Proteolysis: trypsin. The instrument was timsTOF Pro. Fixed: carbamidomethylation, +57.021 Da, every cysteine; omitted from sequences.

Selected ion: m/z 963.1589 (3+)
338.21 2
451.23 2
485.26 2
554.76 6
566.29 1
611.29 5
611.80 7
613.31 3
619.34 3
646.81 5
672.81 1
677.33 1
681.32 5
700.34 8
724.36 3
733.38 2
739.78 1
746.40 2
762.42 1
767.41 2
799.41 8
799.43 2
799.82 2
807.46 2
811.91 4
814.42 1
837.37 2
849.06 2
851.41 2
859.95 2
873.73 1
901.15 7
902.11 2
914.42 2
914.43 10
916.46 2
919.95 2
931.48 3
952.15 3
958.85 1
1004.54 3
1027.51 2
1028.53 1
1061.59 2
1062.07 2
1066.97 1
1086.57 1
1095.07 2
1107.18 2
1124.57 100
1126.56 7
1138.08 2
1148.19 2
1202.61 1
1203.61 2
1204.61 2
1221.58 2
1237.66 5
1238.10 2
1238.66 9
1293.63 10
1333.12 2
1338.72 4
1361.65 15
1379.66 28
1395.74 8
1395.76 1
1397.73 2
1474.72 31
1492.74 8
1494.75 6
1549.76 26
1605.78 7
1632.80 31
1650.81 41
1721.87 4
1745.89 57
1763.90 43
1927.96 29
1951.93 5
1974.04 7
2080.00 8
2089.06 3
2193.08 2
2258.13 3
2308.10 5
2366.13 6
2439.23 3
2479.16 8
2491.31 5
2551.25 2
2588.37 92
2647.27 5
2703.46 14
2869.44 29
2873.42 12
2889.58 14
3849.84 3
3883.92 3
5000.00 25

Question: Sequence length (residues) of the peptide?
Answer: Residue count: 25.

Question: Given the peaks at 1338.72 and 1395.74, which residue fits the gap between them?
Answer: Difference 57.02, in line with glycine (G) (residue mass 57.02).

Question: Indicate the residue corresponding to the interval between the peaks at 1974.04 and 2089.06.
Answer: A residue mass of 115.03, that of aspartate (D), matches the observed gap of 115.02.

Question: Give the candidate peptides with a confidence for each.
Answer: AIHEEERNELASLGTLPIDVSQFYR - almost certain, 99%

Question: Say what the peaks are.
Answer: [(451.23, "b4"), (554.76, "b9^2+"), (611.29, "b10^2+"), (611.80, "b10^2+ 13C"), (613.31, "y4"), (619.34, "y10^2+"), (646.81, "b11^2+"), (681.32, "b12-H2O^2+"), (700.34, "y5"), (746.40, "y13-NH3^2+"), (799.41, "y6"), (914.43, "y7"), (1027.51, "y8"), (1124.57, "y9"), (1138.08, "b21^2+"), (1221.58, "b10"), (1237.66, "y10"), (1338.72, "y11"), (1361.65, "b12-H2O"), (1379.66, "b12"), (1395.74, "y12"), (1474.72, "b13-H2O"), (1492.74, "b13"), (1549.76, "b14"), (1632.80, "b15-H2O"), (1650.81, "b15"), (1745.89, "b16-H2O"), (1763.90, "b16"), (1974.04, "b18"), (2089.06, "b19"), (2258.13, "b21-NH3")]

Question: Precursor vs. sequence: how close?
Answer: The expected m/z is 963.1577, making the error +1.3 ppm.

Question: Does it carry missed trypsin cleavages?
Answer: Missed cleavage count: 1; located after R7.

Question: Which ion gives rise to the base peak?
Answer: Ion: y9. m/z: 1124.57. Corresponds to the last 9 residues (PIDVSQFYR), charge 1+.

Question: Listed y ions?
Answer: y4, y5, y6, y7, y8, y9, y10, y11 and y12.